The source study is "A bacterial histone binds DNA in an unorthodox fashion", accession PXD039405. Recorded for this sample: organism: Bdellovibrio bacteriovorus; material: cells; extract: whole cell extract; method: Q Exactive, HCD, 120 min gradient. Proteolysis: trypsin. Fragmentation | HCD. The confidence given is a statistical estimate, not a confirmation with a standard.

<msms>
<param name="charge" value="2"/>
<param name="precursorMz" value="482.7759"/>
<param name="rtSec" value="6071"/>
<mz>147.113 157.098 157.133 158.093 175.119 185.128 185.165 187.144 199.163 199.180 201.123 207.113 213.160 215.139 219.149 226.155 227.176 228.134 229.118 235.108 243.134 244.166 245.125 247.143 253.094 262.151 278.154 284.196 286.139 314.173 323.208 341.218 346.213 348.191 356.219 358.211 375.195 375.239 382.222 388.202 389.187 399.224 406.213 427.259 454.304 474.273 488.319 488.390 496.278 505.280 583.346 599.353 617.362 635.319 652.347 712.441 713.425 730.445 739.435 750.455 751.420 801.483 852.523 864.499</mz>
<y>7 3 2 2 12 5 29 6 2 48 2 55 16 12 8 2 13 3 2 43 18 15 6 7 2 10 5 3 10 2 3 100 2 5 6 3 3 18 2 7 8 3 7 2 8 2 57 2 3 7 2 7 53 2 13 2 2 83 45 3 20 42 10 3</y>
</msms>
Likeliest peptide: YALEILSR (prob. 99%)
Molecular formula: C44H73N11O13; Calculated monoisotopic mass: 963.5389 Da; Precursor error: -1.7 ppm; Cleavages seen: 7 of 7; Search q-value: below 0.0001; Taxon: Bdellovibrio bacteriovorus; Observed mass: 963.537 Da; Residues the ladder does not order: none
What each peak is:
- y1, 175.119
- y2, 262.151
- y3, 375.239
- y4, 488.319
- y5, 617.362
- y6, 730.445
- y7, 801.483
- b2, 235.108
- b3, 348.191
- y1-NH3, 158.093
- y2-NH3, 245.125
- y3-NH3, 358.211
- y5-H2O, 599.353
- y6-H2O, 712.441
- y6-NH3, 713.425
- a2, 207.113
- internal AL-CO, 157.133
- internal AL, 185.128
- internal LS, 201.123
- internal LE-CO, 215.139
- internal LE, 243.134
- internal ALE, 314.173
- internal LEI, 356.219
Looks chimeric with: LLGVEIPPK/2 at m/z 483.31, with y1 147.113, b2 227.176, y2 244.166, b3 284.196, y3 341.218, y4 454.304, y5 583.346, y7 739.435, y8 852.523